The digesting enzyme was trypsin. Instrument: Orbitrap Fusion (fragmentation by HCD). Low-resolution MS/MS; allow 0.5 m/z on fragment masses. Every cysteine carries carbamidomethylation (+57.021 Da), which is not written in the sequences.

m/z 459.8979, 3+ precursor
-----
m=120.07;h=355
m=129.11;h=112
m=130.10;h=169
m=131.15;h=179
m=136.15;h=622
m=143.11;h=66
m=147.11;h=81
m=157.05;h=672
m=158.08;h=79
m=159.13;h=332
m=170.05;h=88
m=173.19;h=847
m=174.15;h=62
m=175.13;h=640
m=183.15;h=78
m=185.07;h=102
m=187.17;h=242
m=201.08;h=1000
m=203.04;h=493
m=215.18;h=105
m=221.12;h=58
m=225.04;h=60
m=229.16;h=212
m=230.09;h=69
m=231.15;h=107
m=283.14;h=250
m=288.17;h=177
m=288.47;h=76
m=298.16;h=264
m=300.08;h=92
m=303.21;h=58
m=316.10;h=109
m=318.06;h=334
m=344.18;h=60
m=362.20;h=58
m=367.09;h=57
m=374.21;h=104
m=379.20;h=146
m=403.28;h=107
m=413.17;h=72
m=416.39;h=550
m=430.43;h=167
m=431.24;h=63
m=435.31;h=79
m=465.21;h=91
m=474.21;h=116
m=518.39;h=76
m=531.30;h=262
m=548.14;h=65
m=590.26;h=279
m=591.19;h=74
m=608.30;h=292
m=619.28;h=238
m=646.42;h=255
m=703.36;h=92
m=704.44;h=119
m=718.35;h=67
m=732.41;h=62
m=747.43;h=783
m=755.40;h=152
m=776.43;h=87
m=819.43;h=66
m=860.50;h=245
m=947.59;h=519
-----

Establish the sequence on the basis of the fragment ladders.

The precursor ion at m/z 459.8979 carries charge 3+, so its neutral mass is 1376.672 Da.

The y ions, taken from the C-terminus, build up from water plus a proton (19.018):
y1 147.11: +128.09 = K/Q
y2 303.21: +156.10 = R
y3 416.39: +113.18 = L/I
y4 531.30: +114.91 = D
y5 646.42: +115.12 = D
y6 747.43: +101.01 = T
y7 860.50: +113.07 = L/I
y8 947.59: +87.09 = S
Step from the last y ion to MH+: 430.09 = a gap, not read here

The b ladder begins at 1.007 (a proton) and is read from the N-terminus:
b2 203.04: +202.03 = tentatively A + M, or D + S, or T + T, order unknown
b3 318.06: +115.02 = D
b 732.41: +414.35 = a gap, not read here

b 318.06 plus y 947.59 differs from the neutral mass plus two protons by 113.04 = L/I

That gives [202.03 Da]DLSLTDDLR(K/Q); these steps do not settle the rest. Mass does not tell L from I, so L stands for either.

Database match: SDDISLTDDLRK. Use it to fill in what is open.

SD accounts for the 202.03 gap (calc. 202.059).
Its calculated mass is 1376.678 Da, and the precursor gives 1376.672.

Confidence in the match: high, 99%
Peak labels: y6 (747.43); a2 (175.13); y3 (416.39); y8 (947.59); b2 (203.04); b3 (318.06); y4 (531.30); y5 (646.42); y7 (860.50); y1-NH3 (130.10); y8²⁺ (474.21); y1-H2O (129.11); b6²⁺ (316.10); y6²⁺ (374.21); b2-H2O (185.07); b3-H2O (300.08); y1 (147.11); b4-H2O (413.17); b7 (732.41); y2 (303.21)